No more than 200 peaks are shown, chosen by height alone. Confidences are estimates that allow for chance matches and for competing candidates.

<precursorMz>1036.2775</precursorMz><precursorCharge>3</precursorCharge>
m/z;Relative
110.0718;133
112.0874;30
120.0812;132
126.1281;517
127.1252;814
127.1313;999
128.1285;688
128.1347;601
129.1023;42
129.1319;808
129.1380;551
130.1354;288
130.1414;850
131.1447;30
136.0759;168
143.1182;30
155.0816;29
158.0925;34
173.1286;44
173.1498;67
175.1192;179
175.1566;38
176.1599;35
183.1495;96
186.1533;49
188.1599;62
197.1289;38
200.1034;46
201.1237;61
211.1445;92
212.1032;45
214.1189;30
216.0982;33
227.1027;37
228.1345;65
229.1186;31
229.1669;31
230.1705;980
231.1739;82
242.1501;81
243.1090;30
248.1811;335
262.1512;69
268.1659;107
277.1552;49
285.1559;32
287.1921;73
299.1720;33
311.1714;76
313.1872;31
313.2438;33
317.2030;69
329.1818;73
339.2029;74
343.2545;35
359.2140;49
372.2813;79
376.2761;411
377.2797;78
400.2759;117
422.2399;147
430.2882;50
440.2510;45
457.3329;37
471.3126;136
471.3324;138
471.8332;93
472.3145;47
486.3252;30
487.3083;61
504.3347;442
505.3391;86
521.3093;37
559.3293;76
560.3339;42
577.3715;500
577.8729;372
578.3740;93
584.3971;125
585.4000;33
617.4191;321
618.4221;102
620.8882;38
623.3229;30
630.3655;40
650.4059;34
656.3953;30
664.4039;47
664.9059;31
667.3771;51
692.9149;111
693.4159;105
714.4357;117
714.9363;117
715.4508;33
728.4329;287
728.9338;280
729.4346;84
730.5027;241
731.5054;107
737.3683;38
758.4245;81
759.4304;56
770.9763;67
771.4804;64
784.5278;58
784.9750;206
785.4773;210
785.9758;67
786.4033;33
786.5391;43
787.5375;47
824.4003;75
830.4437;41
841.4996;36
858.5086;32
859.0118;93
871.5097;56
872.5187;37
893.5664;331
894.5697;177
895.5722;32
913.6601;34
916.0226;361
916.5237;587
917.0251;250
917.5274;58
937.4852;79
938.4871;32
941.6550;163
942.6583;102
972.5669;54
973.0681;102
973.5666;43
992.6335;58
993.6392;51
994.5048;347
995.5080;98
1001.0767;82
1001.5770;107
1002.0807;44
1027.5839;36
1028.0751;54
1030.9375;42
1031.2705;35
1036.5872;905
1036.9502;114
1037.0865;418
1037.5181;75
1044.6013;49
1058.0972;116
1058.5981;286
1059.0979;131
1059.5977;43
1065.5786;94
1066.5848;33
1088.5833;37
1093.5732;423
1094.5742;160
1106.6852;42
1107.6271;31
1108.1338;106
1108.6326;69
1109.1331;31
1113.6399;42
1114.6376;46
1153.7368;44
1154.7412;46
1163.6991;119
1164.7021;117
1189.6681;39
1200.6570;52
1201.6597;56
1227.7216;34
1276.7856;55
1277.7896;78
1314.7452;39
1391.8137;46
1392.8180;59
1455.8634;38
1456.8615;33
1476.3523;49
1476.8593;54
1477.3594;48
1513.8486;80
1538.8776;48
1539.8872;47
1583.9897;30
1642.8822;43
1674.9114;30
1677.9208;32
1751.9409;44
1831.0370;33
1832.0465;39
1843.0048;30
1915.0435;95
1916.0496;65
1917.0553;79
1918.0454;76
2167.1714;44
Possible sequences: {"(tmt)-GLAIK(tmt)PDSSGALFDLGNVYLIQK(tmt)": "99%"}
Molecular formula: C135[13C]12H239N30[15N]3O39
Share of listed intensity explained: 68%
Bond coverage: 21 of 22
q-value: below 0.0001
Source protein: TPR repeat (Synpcc7942_0531, Q31QV6)
Protein positions: 136-158
Measured neutral mass: 3105.811 Da
Order not fixed by the main ion series: P6-D7
Matched peaks: 127.1313 is tag reporter, 230.1705 is whole tag, 130.1414 is tag reporter, 127.1252 is tag reporter, 129.1319 is tag reporter, 128.1285 is tag reporter, 128.1347 is tag reporter, 916.5237 is b14++ M+1, 129.1380 is tag reporter, 126.1281 is tag reporter, 577.3715 is b7++, 504.3347 is y2, 376.2761 is y1, 577.8729 is b7++ M+1, 916.0226 is b14++, 893.5664 is y5, 617.4191 is y3, 130.1354 is tag reporter, 728.4329 is b11++, 1058.5981 is b17++ M+1, 728.9338 is b11++ M+1, 917.0251 is b14++ M+2, 730.5027 is y4, 785.4773 is b12++ M+1, 784.9750 is b12++, 894.5697 is y5 M+1, 136.0759 is imm Y, 941.6550 is b5, 471.3324 is b5++, 471.3126 is b3, 120.0812 is imm F, 1059.0979 is b17++ M+2, 584.3971 is b4, 1163.6991 is y8, 400.2759 is b2, 1164.7021 is y8 M+1, 1058.0972 is b17++, 692.9149 is b10++, 731.5054 is y4 M+1, 1001.5770 is b16++ M+1, 693.4159 is b10++ M+1, 942.6583 is b5 M+1, 618.4221 is y3 M+1, 973.0681 is b15++ M+1, 471.8332 is b5++ M+1, 578.3740 is b7++ M+2, 505.3391 is y2 M+1, 729.4346 is b11++ M+2, 1001.0767 is b16++, 231.1739 is whole tag M+1, 242.1501 is int(IQ), 372.2813 is a2, 377.2797 is y1 M+1, 1277.7896 is y9 M+1, 287.1921 is b1, 329.1818 is int(SGAL), 785.9758 is b12++ M+2, 487.3083 is y2-NH3, 201.1237 is int(DL-CO), 1392.8180 is y10 M+1, 992.6335 is y6, 917.5274 is b14++ M+3, 1276.7856 is y9, 972.5669 is b15++, 993.6392 is y6 M+1, 277.1552 is int(YL), 1538.8776 is y11, 472.3145 is b3 M+1, 664.4039 is b9++, 1539.8872 is y11 M+1, 1391.8137 is y10, 1154.7412 is b7 M+1, 1002.0807 is b16++ M+2, 1153.7368 is b7, 973.5666 is b15++ M+2, 1059.5977 is b17++ M+3, 1106.6852 is y7, 1832.0465 is b14 M+1, 620.8882 is b8++, 1455.8634 is b11, 913.6601 is a5, 1831.0370 is b14, 216.0982 is int(SGA), 1456.8615 is b11 M+1, 585.4000 is b4 M+1, 895.5722 is y5 M+2, 858.5086 is b13++, 285.1559 is int(LGN), 229.1186 is int(DL), 1107.6271 is b18++, 664.9059 is b9++ M+1, 214.1189 is int(NV), 131.1447 is tag reporter, 486.3252 is y2-H2O

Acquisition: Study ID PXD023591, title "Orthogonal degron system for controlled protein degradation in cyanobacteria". Source organism: Synechococcus elongatus PCC 7942 = FACHB-805. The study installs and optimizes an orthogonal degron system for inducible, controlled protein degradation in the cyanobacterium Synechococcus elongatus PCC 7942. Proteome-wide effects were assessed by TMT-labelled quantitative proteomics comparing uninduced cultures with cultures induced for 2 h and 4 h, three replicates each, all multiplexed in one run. Experimental condition: strain: PCC 7942; method: TMT labelling, nanoLC-MS/MS Q Exactive HF-X, HCD DDA; mixed conditions: uninduced, 2 h induced, 4 h induced degron system (3 replicates each). Peptides were produced with trypsin as the protease.